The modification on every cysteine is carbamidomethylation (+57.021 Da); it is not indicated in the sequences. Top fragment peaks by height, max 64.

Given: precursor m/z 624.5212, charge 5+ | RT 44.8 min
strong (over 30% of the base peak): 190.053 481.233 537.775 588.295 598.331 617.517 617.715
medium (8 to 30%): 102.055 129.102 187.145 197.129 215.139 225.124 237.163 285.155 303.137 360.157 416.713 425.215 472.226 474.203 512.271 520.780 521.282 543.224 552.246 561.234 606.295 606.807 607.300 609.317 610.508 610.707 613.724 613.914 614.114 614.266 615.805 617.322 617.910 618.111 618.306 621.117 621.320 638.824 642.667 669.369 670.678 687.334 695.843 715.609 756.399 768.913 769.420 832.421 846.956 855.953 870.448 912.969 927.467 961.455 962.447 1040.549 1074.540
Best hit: [+42.0106]-SLLKKPDGVKESTESSNTTIEDEDVKAR
ID confidence: 90%
Modified residues: acetylation on the N-terminus; Formula: C130H220N36O52; Calculated mass: 3117.5677 Da; Precursor mass error: +0.6 ppm; Bond coverage: 7 of 27; From protein: Calcium/calmodulin-dependent protein kinase type II subunit delta (CAMK2D, Q13557); Protein positions: 319-346; Protein's organism: Homo sapiens; Precursor neutral mass: 3117.570 Da; Residues whose order the peaks leave open: S1-S16, D22-D24, V25-R28
Annotation: 588.295: y10++; 537.775: y9++; 481.233: y8++; 638.824: y11++; 225.124: b2-H2O; 961.455: y8; 695.843: y12++; 237.163: y4++; 832.421: y7; 855.953: b16-H2O++; 215.139: a2; 472.226: y8-H2O++; 621.117: p-NH3^5; 769.420: b14-NH3++; 621.320: p-NH3^5 isotope; 912.969: b17-H2O++; 416.713: y7++; 768.913: b14-H2O++; 687.334: y12-NH3++; 1074.540: y9; 102.055: a1

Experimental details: Biological source: Homo sapiens. Sample details: material: cultured breast cancer cells. The proteins had been digested by trypsin. Fragmentation | HCD.